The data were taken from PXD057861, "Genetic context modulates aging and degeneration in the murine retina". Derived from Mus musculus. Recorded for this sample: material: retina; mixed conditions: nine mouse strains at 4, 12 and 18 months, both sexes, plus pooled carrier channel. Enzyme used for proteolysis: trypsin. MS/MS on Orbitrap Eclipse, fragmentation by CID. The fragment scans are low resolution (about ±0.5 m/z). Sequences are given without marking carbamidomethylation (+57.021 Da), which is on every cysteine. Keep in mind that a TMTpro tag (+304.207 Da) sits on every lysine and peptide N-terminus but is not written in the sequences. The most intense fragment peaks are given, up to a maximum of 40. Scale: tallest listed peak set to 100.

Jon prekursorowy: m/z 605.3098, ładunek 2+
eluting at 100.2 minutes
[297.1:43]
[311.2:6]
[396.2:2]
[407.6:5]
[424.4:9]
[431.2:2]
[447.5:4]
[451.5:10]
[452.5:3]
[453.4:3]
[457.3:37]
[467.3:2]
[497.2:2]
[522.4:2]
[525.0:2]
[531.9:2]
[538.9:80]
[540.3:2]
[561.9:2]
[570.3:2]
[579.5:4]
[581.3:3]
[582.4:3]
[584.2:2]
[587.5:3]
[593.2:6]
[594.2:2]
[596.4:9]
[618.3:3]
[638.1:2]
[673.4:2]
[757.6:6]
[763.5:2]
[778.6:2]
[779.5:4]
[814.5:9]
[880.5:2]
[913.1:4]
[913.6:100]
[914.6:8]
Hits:
- AAYFGVYD - 95%
Calculated monoisotopic mass: 1208.6038 Da; Error: +1.0 ppm; Matched intensity: 47%; Bonds covered: 4 of 7; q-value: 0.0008; From protein: ADP/ATP translocase 1 (Slc25a4, P48962); Taxon: Mus musculus; Observed mass: 1208.605 Da; Specificity: one end was not made by the enzyme; Residues the ladder does not order: A1-A2, Y3-F4, Y7-D8
Marked peaks:
- 297.1: y2
- 396.2: y3
- 447.5: b2
- 453.4: y4
- 596.4: prec-H2O²⁺
- 757.6: b4
- 763.5: y6
- 814.5: b5
- 913.6: b6
- 914.6: b6 M+1